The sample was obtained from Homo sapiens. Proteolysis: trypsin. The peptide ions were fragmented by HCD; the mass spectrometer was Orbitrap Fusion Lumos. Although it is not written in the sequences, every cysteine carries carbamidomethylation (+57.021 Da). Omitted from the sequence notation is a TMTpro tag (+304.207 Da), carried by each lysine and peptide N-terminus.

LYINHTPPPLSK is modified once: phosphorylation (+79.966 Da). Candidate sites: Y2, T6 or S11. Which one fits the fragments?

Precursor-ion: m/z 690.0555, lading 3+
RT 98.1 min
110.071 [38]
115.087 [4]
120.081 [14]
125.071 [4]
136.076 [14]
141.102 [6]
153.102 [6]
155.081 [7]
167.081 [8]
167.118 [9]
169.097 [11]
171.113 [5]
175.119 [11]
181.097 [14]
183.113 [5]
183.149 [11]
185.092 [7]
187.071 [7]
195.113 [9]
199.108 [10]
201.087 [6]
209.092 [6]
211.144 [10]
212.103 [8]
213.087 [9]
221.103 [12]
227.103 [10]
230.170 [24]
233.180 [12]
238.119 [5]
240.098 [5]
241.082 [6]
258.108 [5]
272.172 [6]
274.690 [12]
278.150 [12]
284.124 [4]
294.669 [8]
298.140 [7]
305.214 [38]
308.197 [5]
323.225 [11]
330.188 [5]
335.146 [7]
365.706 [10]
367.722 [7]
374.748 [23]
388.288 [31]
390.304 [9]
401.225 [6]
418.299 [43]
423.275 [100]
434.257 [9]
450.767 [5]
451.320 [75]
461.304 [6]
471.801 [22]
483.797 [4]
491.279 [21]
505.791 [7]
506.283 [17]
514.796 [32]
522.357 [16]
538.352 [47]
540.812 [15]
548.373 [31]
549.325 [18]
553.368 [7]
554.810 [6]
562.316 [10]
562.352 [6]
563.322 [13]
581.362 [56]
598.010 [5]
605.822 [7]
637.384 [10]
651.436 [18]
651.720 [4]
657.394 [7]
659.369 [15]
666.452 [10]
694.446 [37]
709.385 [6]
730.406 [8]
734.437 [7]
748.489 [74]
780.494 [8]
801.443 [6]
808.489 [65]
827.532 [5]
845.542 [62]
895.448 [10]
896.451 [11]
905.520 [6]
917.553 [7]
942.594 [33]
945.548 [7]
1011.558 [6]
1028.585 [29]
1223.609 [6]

The position is T6, as in LYINHT(ph)PPPLSK. Ion evidence (b2 at 581.362, b3 at 694.446 and b4 at 808.489) fits T6, not Y2. Checked against y5(2+) at 423.275, y4 at 748.489 and y5 at 845.542: T6 fits, no fit for S11.

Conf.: almost certain
Peak assignments: 451.320 is y1 | 538.352 is y2 | 651.436 is y3 | 748.489 is y4 | 374.748 is y4(2+) | 845.542 is y5 | 423.275 is y5(2+) | 942.594 is y6 | 471.801 is y6(2+) | 418.299 is b1 | 581.362 is b2 | 694.446 is b3 | 808.489 is b4 | 945.548 is b5 | 1223.609 is b7 | 827.532 is y5-H2O | 1028.585 is b6-H3PO4 | 514.796 is b6-H3PO4(2+) | 563.322 is b7-H3PO4(2+) | 390.304 is a1 | 553.368 is a2 | 666.452 is a3 | 780.494 is a4 | 917.553 is a5 | 657.394 is precursor-H3PO4(3+) | 167.118 is internal PP-CO | 183.149 is internal PL-CO | 195.113 is internal PP | 211.144 is internal PL | 308.197 is internal PPL | 110.071 is immonium H | 136.076 is immonium Y | 305.214 is tag ion